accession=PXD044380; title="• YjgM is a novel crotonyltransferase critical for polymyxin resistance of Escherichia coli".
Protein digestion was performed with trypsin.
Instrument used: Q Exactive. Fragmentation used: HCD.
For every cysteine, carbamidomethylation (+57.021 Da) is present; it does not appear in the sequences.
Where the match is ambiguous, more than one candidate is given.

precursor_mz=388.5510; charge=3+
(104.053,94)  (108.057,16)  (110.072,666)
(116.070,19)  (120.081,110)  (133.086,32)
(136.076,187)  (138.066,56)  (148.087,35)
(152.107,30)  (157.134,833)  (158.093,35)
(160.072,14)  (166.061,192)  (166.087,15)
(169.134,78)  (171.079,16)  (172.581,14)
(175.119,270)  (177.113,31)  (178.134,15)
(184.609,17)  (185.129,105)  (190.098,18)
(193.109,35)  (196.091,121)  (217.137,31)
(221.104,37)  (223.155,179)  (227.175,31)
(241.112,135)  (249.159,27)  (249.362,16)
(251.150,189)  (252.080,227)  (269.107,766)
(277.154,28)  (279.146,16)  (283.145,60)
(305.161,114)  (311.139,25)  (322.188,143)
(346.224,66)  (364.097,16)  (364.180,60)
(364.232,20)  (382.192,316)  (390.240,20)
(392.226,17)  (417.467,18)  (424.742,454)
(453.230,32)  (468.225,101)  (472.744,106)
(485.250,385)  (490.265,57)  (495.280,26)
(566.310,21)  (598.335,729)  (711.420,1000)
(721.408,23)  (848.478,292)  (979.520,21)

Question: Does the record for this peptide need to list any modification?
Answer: No, none to report.

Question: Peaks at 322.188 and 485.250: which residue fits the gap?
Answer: Peak-to-peak difference 163.062; matches tyrosine (Y), residue mass 163.063.

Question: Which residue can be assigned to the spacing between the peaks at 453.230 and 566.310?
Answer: The separation is 113.080, consistent with leucine or isoleucine (L/I) at residue mass 113.084.

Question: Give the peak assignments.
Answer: 175.119 y1 +R; 322.188 y2 +F; 485.250 y3 +Y; 598.335 y4 +L; 711.420 y5 +L; 848.478 y6 +H; 424.742 y6++; 979.520 y7 +M; 490.265 y7++; 185.129 b2 +AI; 453.230 b4 +MH; 566.310 b5 +L; 158.093 y1-NH3; 305.161 y2-NH3; 468.225 y3-NH3; 157.134 a2; 223.155 internal-HL-CO; 227.175 internal-LL; 241.112 internal-MH-CO; 249.159 internal-LY-CO; 251.150 internal-HL; 269.107 internal-MH; 277.154 internal-LY; 283.145 internal-YF-CO; 311.139 internal-YF; 364.232 internal-HLL; 382.192 internal-IMH; 390.240 internal-LLY; 104.053 M immonium; 110.072 H immonium; 120.081 F immonium; 136.076 Y immonium

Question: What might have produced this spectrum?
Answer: AIMHLLYFR (almost certain)

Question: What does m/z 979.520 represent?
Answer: The ion y7 gives the peak at m/z 979.520; it corresponds to the last 7 residues (MHLLYFR), charge 1+.

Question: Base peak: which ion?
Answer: m/z: 711.420 | Ion: y5 | Description: the last 5 residues (LLYFR), charge 1+